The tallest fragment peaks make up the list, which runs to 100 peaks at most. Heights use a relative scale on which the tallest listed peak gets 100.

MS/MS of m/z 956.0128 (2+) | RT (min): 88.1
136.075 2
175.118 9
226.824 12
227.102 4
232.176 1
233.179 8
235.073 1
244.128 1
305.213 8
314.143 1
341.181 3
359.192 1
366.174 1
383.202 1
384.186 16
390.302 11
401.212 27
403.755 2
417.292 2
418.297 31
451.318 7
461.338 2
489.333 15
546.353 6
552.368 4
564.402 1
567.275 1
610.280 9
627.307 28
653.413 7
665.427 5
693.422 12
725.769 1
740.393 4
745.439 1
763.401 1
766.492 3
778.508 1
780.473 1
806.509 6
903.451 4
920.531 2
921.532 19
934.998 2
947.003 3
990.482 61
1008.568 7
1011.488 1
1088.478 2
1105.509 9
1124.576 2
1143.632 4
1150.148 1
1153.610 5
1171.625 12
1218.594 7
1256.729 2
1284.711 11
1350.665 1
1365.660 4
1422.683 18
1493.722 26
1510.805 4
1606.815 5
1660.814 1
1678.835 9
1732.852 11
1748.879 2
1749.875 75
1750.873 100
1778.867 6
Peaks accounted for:
  175.12 y1
  401.21 y3
  627.31 y5
  740.39 y6
  903.45 y7
  990.48 y8
  1105.51 y9
  1218.59 y10
  1365.66 y11
  1422.68 y12
  1493.72 y13
  418.30 b1
  489.33 b2
  546.35 b3
  693.42 b4
  806.51 b5
  921.53 b6
  1008.57 b7
  1171.63 b8
  1284.71 b9
  1510.81 b11
  383.20 y3-H2O
  384.19 y3-NH3
  610.28 y5-NH3
  1088.48 y9-NH3
  1153.61 b8-H2O
  390.30 a1
  461.34 a2
  665.43 a4
  778.51 a5
  1143.63 a8
  947.00 p-H2O++
  227.10 int. PE
  136.08 imm. Y
  305.21 whole tag
Hits: {"[TMTpro]-LAGFLDSYIPEPER": "99%"}
Molecular formula: C82[13C]7H136N18[15N]2O26
Calculated mass: 1910.0110 Da
Share of listed intensity explained: 58%
Precursor neutral mass: 1910.011 Da
Termini: one end was not made by the enzyme

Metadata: Proteolytic enzyme: trypsin. Mass spectrometer: Orbitrap Fusion Lumos.